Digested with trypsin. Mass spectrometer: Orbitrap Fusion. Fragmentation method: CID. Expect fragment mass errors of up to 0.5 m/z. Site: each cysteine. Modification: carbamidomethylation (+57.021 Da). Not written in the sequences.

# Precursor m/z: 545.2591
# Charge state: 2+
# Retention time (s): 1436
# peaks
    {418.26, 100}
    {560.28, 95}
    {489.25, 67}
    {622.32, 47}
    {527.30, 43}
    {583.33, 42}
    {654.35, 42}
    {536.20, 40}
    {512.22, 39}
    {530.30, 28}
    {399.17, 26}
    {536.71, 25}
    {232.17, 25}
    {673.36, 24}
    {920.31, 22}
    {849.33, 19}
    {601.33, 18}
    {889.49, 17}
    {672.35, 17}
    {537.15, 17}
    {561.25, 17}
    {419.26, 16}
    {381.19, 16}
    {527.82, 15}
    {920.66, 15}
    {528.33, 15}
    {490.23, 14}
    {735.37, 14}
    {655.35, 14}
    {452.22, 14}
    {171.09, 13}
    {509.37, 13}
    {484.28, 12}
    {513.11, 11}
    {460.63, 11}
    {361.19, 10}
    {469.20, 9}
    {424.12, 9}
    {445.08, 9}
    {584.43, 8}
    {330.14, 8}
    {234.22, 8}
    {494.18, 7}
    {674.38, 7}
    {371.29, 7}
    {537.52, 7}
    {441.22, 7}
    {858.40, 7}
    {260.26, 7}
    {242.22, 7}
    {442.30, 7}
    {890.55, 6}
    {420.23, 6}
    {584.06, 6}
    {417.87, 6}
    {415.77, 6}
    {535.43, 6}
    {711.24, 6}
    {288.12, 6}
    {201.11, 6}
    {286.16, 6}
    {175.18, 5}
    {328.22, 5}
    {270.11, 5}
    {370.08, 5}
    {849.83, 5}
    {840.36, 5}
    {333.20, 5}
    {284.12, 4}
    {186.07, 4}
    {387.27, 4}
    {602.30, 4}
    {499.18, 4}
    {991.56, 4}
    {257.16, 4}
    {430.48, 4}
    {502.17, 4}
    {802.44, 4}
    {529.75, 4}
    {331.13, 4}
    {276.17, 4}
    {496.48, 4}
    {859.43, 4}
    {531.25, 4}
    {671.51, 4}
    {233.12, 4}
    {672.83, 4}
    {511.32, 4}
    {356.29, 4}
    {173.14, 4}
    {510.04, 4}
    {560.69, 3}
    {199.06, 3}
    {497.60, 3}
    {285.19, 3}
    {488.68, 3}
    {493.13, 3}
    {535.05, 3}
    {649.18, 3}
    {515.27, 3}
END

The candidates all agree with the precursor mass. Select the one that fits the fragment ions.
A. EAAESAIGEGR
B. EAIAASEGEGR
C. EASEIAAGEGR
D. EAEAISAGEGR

The peptide is EASEIAAGEGR (C). b and y ions matched to peaks: 12 for A, 9 for B, 16 for C and 13 for D.

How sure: almost certain
Peak identities:
mz,ion
175.18,y1
232.17,y2
361.19,y3
418.26,y4
489.25,y5
560.28,y6
673.36,y7
802.44,y8
889.49,y9
201.11,b2
288.12,b3
530.30,b5
601.33,b6
672.35,b7
858.40,b9
270.11,b3-H2O
399.17,b4-H2O
512.22,b5-H2O
583.33,b6-H2O
654.35,b7-H2O
840.36,b9-H2O
173.14,a2
536.20,parent-H2O 2+
419.26,y4 M+1
490.23,y5 M+1
513.11,b5-H2O M+1
531.25,b5 M+1
602.30,b6 M+1
674.38,y7 M+1
859.43,b9 M+1
890.55,y9 M+1